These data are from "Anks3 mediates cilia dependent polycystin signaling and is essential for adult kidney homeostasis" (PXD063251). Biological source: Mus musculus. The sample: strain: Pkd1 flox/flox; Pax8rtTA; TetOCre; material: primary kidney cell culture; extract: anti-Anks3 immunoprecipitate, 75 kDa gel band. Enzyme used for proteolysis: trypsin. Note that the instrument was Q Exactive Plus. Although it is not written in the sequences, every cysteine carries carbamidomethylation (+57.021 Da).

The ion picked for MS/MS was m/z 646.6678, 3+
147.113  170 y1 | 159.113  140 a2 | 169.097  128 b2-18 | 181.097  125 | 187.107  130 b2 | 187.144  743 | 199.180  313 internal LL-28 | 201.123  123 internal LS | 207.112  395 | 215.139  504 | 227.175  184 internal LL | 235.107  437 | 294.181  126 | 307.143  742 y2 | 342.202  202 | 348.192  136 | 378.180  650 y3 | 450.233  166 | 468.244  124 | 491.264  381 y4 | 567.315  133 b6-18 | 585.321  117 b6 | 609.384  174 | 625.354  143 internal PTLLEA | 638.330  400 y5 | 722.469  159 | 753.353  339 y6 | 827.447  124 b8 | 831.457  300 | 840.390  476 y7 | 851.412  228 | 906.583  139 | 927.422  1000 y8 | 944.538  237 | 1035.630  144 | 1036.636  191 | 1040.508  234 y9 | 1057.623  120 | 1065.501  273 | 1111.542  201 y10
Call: VSSPTLLEALSSDFLACK, probability 99%
Monoisotopic mass: 1936.9816 Da
Precursor error: -0.0 ppm
Share of listed intensity explained: 55%
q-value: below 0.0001
From protein: E3 ubiquitin-protein ligase TRIM56 (Trim56, Q80VI1)
Observed mass: 1936.982 Da
Order taken from the database: V1-S2, S3-L6, L7-E8
Another precursor seems to contribute: TLVTQNSGVEALIHAILR, 3+, precursor 645.71. Ions: 215.139 -> b2, 609.384 -> y5, 722.469 -> y6, 906.583 -> y8, 1035.630 -> y9